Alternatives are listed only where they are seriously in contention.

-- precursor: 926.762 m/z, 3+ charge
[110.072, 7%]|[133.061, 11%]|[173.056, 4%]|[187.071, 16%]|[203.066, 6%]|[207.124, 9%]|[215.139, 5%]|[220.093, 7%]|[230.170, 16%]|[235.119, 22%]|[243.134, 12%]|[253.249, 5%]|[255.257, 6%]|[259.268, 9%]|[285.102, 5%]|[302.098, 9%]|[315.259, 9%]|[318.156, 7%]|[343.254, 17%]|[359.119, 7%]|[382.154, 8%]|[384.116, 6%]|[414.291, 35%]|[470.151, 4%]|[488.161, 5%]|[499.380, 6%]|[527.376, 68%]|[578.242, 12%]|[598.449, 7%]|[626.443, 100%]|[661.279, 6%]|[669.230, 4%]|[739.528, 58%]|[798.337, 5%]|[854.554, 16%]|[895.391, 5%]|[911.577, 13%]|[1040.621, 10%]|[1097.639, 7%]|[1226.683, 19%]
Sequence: [+229.1629]-IALVIDGEGELEM[+15.9949]AC[+45.9877]PHMPSSSSN - 0.50; else [+229.1629]-IALVIDGEGELEMAC[+45.9877]PHM[+15.9949]PSSSSN - 0.25; else [+229.1629]-IALVIDGEGELEMAC[+45.9877]PH[+15.9949]MPSSSSN - 0.10; else [+229.1629]-IALVIDGEGELEMAC[+45.9877]P[+15.9949]HMPSSSSN - 0.05
Too few site-determining ions to place the modification firmly.
Measured neutral mass: 2777.264 Da
Assigned peaks for the leading candidate: 110.072 Imm-H | 133.061 y_1 | 173.056 internal DG | 187.071 internal GE | 203.066 y_2-NH3 | 207.124 internal PH-CO | 215.139 internal EL-CO | 220.093 y_2 | 230.170 cleaved tag | 235.119 internal PH | 243.134 internal EL | 302.098 internal DGE | 315.259 a_1 | 343.254 b_1 | 359.119 internal DGEG | 384.116 internal C[+45.9877]PH | 414.291 b_2 | 499.380 a_3 | 527.376 b_3 | 578.242 y_6 | 598.449 a_4 | 626.443 b_4 | 739.528 b_5 | 854.554 b_6 | 911.577 b_7 | 1040.621 b_8 | 1097.639 b_9 | 1226.683 b_10

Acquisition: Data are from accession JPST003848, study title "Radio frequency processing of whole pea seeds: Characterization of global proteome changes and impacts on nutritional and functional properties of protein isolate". Sample species: Lathyrus oleraceus subsp. oleraceus. The protein sample was treated with trypsin for digestion. Instrument: Q Exactive.